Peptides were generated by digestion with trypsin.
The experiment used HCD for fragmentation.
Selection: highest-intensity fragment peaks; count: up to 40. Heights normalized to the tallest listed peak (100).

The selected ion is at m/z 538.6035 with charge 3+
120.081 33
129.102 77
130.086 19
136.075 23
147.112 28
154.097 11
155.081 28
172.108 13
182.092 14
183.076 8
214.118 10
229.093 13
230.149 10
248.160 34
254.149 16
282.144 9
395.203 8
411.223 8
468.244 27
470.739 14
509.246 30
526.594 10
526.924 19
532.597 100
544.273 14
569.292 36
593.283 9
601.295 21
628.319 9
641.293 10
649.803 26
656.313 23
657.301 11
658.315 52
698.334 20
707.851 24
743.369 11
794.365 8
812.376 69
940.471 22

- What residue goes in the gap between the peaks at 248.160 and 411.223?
  A difference of 163.063 is observed; it matches tyrosine (Y), residue mass 163.063.

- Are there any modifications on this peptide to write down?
  No modifications to list.

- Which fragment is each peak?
  y1 +K at 147.11, y2 +T at 248.16, y3 +Y at 411.22, y4 +G at 468.24, y5 +T at 569.29, y6 +E at 698.33, y7 +N at 812.38, y8 +K at 940.47, y8^2 at 470.74, y9^2 +F at 544.27, y10^2 +N at 601.30, y11^2 +N at 658.32, y12^2 +V at 707.85, y13^2 +A at 743.37, y1-H2O at 129.10, y1-NH3 at 130.09, y2-H2O at 230.15, y7-H2O at 794.37, y11-NH3^2 at 649.80, b2-H2O at 182.09, b2-NH3 at 183.08, b3-NH3 at 282.14, b4-H2O at 395.20, b5-H2O at 509.25, b6-H2O at 656.31, b6-NH3 at 657.30, b11-H2O^2 at 593.28, a2 at 172.11, precursor-H2O^3 at 532.60, VN internal at 214.12, NN internal at 229.09, imm(F) at 120.08, imm(Y) at 136.08

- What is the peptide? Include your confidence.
  QAVNNFKNETGYTK
Reliability: 0.99
Close rivals: none

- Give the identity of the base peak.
  That peak, m/z 532.597, is precursor-H2O^3: the whole peptide after loss of water.

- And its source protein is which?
  E3 ubiquitin-protein ligase RBBP6 (RBBP6, Q7Z6E9), residues 317 to 330.

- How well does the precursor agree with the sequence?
  Theory gives m/z 538.6021; the error is then +2.6 ppm.